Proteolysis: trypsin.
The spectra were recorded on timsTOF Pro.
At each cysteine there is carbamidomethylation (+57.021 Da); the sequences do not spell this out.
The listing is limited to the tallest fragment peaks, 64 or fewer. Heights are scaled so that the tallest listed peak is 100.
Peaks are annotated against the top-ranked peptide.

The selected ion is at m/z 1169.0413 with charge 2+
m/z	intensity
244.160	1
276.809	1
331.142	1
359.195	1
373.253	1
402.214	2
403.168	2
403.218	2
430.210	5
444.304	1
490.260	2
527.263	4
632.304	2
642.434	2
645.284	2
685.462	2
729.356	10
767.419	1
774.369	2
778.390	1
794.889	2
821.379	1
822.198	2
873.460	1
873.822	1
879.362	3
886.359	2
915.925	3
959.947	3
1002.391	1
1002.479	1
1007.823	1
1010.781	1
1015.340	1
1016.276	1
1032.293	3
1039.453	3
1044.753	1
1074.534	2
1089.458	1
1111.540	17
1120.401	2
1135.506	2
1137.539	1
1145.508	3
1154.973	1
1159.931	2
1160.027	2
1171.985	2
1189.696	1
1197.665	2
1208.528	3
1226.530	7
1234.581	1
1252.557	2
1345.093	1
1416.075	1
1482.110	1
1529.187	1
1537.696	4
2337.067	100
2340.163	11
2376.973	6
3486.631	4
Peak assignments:
  359.195 y3+ +DPK
  632.304 y5+ +WS
  729.356 y6+ +P
  1111.540 y10+
  645.284 b6+
  879.362 b8+ +M[Oxidation]S
  1226.530 b11+ +FTV
  1208.528 b11-H2O+
  1160.027 prec-H2O++
  2337.067 prec+
Leading candidate: LFDGPDM[Oxidation]SFTVPGDIPWSDPK
Posterior probability: 0.90
Mods: oxidation on M7
Chemical formula: C107H153N23O34S
Theoretical neutral mass: 2336.0671 Da
Error: +0.4 ppm
Backbone bonds with an ion: 6 of 20
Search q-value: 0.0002
Further peaks fit a co-eluting peptide: CGLVPVM[Oxidation]VEQSNQQSCNDGGEASSYFVVAVVR, 3+, precursor 1168.21. Ions: b3+ 331.142, y3+ 373.253, b4+ 430.210, b5+ 527.263, y6+ 642.434, y11+ 1197.665, b22+ 2376.973